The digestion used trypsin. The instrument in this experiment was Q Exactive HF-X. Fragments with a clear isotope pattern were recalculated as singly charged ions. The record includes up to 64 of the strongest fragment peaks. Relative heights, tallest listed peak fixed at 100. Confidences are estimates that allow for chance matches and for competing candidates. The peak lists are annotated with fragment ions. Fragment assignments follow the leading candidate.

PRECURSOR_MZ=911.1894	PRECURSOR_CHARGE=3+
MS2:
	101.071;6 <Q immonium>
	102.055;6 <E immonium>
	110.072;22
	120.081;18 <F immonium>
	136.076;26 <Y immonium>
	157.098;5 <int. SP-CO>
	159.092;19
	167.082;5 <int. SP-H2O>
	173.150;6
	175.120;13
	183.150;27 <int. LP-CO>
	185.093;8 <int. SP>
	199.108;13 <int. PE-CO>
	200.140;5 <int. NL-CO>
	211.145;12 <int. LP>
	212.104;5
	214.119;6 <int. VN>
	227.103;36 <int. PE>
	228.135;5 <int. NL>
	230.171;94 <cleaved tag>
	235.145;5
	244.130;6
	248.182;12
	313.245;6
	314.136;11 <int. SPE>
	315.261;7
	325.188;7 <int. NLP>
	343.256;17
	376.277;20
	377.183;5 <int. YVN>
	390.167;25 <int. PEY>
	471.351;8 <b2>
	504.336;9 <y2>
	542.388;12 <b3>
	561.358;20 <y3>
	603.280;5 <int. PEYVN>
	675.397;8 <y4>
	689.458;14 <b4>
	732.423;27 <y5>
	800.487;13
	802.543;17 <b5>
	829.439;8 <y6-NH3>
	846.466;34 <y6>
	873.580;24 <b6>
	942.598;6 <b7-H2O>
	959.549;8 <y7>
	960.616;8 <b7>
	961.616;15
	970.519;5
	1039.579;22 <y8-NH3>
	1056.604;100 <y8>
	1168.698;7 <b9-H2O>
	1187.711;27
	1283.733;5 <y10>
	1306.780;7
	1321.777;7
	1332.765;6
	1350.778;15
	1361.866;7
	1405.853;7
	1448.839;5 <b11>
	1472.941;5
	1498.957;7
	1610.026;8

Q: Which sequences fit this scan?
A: LK(tmt)AFLASPEYVNLPINGNGK(tmt)Q - near certain